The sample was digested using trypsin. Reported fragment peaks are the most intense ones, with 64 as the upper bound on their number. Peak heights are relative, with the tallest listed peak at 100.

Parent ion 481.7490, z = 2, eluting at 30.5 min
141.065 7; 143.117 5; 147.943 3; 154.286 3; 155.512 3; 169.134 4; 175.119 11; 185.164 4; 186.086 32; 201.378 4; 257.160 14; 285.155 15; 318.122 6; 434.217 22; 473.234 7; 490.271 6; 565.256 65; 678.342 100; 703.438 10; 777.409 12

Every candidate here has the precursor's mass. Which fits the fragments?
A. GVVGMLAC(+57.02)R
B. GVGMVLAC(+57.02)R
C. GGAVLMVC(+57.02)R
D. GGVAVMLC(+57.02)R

Selected: C, GGAVLMVC(+57.02)R. Matched b and y ions per candidate: 1 for A, 1 for B, 7 for C and 3 for D.

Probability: 0.99
Peak identities:
175.119  y_1
186.086  b_3
257.160  a_4
285.155  b_4
318.122  y_2-17
434.217  y_3
473.234  parent-17^2+
565.256  y_4
678.342  y_5
777.409  y_6